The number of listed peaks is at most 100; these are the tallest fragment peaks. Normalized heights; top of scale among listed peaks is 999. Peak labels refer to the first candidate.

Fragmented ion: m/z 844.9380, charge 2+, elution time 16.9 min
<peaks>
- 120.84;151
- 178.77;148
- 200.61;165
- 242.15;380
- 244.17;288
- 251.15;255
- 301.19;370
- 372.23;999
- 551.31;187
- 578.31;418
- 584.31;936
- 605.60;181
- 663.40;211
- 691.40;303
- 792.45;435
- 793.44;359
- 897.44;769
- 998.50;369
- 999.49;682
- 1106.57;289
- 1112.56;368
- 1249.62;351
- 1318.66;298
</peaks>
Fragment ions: 242.15 = b2; 244.17 = y2; 251.15 = internal HL; 301.19 = y3; 372.23 = y4; 578.31 = b5; 584.31 = y6; 663.40 = a6; 691.40 = b6; 792.45 = b7; 897.44 = y9; 998.50 = y10
Best hit: LQAQHLTPSEPN(+0.98)AGPK
Certainty: confident
Calculated monoisotopic mass: 1687.8529 Da
Mass error: +5.0 ppm
Bonds covered: 8 of 15
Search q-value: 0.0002
Source protein: Succinate/fumarate mitochondrial transporter (SFC1, P33303)
Observed mass: 1687.861 Da
Order not fixed by the main ion series: L1-Q2, A3-H5, P8-E10, P11-N12, P15-K16

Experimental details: The sample was prepared from Saccharomyces cerevisiae. Sample details: material: mitochondria; genotype: wild type; method: Orbitrap Exploris 480, DDA positive mode. The protease used was trypsin. Fragmentation method: HCD.